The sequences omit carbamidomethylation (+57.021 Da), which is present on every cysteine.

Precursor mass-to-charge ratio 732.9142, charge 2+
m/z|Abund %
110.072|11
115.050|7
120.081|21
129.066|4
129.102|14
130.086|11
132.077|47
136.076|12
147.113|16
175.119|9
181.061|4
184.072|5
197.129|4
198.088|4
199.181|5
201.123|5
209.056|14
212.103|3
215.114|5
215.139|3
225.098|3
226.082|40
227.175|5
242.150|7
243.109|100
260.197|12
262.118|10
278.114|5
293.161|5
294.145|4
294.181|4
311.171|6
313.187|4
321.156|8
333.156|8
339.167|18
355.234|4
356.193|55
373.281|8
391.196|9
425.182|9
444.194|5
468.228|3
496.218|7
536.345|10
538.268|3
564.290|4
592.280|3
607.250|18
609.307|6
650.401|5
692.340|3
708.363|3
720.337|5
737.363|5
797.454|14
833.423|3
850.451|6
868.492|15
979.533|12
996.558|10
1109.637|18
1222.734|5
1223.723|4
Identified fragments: 147.113 = y1 +K, 260.197 = y2 +L, 373.281 = y3 +L, 536.345 = y4 +Y, 797.454 = y6 +FN, 868.492 = y7 +A, 996.558 = y8 +Q, 1109.637 = y9 +L, 243.109 = b2 +NQ, 356.193 = b3 +L, 129.102 = y1-H2O, 130.086 = y1-NH3, 979.533 = y8-NH3, 225.098 = b2-H2O, 226.082 = b2-NH3, 339.167 = b3-NH3, 215.114 = a2, 199.181 = internal LL-CO, 227.175 = internal LL, 242.150 = internal QL, 262.118 = internal FN, 278.114 = internal NY, 313.187 = internal LQA, 333.156 = internal AFN, 355.234 = internal QLL, 391.196 = internal NYL, 425.182 = internal FNY, 496.218 = internal AFNY, 538.268 = internal FNYL, 120.081 = Imm-F, 136.076 = Imm-Y
Match: NQLLQAFNYLLK
ID confidence: 99%
Modified residues: none
Elemental formula: C69H109N17O18
Calculated monoisotopic mass: 1463.8136 Da
Precursor error: +0.1 ppm
Intensity explained: 68%
Neutral mass: 1463.814 Da
Residues the ladder does not order: N1-Q2, F7-N8

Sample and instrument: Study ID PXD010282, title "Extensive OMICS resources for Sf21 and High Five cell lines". Species listed for the study: Spodoptera frugiperda and Trichoplusia ni. Conditions of this sample: strain: Sf21; material: cells; extract: tryptic peptides, high pH reversed-phase prefractionated; method: MaxQuant Andromeda peak list, HCD FTMS. The enzyme used for digestion was trypsin. Fragment peaks have been charge-reduced to 1+ wherever their charge could be determined.